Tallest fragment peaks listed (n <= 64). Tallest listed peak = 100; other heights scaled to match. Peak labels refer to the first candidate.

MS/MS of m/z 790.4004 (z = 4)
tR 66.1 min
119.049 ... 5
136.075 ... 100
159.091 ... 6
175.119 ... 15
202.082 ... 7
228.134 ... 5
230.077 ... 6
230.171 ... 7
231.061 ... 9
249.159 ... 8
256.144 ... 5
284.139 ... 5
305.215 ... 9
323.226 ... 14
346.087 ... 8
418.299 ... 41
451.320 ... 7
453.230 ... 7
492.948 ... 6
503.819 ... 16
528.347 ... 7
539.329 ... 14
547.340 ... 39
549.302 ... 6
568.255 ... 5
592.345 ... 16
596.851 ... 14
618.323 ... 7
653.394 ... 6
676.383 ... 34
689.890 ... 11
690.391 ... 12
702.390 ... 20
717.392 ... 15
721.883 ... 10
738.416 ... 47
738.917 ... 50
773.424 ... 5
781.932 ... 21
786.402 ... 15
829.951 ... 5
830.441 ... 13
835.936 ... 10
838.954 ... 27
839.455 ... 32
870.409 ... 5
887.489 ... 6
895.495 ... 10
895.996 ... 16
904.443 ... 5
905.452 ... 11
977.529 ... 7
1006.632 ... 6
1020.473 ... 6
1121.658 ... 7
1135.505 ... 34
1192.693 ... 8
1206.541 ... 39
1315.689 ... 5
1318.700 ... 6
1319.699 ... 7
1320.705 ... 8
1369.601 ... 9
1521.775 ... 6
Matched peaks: 175.12 = y1; 1006.63 = y6; 503.82 = y6(2+); 1121.66 = y7; 1192.69 = y8; 596.85 = y8(2+); 689.89 = y9(2+); 738.42 = y10(2+); 781.93 = y11(2+); 838.95 = y12(2+); 895.50 = y13(2+); 418.30 = b1; 547.34 = b2; 676.38 = b3; 905.45 = b5; 1020.47 = b6; 1135.51 = b7; 1206.54 = b8; 1369.60 = b9; 773.42 = y11-NH3(2+); 829.95 = y12-H2O(2+); 830.44 = y12-NH3(2+); 202.08 = internal NS; 228.13 = internal LN; 230.08 = internal ND; 231.06 = internal DD; 256.14 = internal PW-CO; 284.14 = internal PW; 346.09 = internal DDD; 136.08 = Imm-Y; 159.09 = Imm-W; 305.22 = cleaved tag; 690.39 = y9(2+)+i; 738.92 = y10(2+)+i; 839.46 = y12(2+)+i; 896.00 = y13(2+)+i
Best hit: [TMTpro]-LEENDDDAYLNSPWADNTALK[TMTpro]R
Confidence: near certain
Could also be: -
Modifications: a TMTpro tag on the N-terminus and a TMTpro tag on K21 | Theoretical neutral mass: 3157.5813 Da | Error: -2.8 ppm | Intensity explained: 74% | Backbone bonds with an ion: 16 of 21 | Protein match: Cilia- and flagella-associated protein 298 (CFAP298, P57076) | Location: 256-277 | Organism: Homo sapiens | Neutral mass: 3157.572 Da | Residues the ladder does not order: N4-D5, N17-K21

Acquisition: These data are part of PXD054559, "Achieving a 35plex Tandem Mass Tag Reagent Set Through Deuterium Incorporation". Species sampled: Homo sapiens. The digest was prepared with trypsin. Fragmentation = HCD.